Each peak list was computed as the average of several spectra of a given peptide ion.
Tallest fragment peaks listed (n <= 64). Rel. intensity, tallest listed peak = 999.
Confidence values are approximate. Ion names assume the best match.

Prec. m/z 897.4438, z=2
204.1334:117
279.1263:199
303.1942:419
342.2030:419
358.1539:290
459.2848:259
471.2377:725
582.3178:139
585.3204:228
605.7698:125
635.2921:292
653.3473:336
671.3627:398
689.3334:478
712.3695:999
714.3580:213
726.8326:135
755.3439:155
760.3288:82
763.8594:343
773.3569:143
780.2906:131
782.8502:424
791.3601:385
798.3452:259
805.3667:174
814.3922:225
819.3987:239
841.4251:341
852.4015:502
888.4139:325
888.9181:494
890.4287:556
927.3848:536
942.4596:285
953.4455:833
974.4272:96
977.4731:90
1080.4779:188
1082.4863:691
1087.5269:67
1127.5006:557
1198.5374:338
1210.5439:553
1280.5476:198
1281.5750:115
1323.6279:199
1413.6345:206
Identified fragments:
204.1334: y2
303.1942: y3
342.2030: b3
358.1539: int VEE
459.2848: y5
471.2377: b4
605.7698: y11++
689.3334: y7
712.3695: b6
726.8326: y13++
782.8502: y14-NH3++
791.3601: y14++
841.4251: b7
852.4015: y8
888.4139: precursor-H2O++
888.9181: precursor-NH3++
942.4596: b8
953.4455: y9
1082.4863: y10
1087.5269: b9-H2O
1210.5439: y11
1323.6279: y12
Proposed sequence: LVEELQETYDDGVVGK [confident, 99%]
Formula: C78H124N18O30
Monoisotopic mass: 1792.8731 Da
Order not fixed by the main ion series: L1-V2, G12-V13, G15-K16

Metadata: The analysed material came from Zea mays. Which fragmentation method? CID.